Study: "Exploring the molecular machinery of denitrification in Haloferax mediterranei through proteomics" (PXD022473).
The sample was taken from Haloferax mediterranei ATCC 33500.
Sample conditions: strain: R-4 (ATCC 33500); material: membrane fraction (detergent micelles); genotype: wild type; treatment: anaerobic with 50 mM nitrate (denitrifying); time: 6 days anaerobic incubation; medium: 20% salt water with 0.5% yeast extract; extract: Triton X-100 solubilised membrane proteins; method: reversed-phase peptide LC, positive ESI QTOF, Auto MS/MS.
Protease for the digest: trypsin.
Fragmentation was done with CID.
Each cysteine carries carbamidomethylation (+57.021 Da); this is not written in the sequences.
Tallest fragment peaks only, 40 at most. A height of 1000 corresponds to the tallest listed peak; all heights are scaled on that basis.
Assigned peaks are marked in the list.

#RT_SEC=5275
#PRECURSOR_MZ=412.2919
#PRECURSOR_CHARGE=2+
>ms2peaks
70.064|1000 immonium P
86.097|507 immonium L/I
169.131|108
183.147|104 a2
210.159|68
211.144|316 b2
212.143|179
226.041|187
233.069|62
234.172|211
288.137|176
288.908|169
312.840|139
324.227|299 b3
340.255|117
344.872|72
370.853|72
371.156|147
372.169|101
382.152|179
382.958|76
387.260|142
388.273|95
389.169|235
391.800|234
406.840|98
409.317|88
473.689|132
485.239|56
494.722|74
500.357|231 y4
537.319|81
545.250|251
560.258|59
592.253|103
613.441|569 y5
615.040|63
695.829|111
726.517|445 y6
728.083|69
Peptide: PLLIVLR
How sure: likely
Other candidates: PILVLIR - unlikely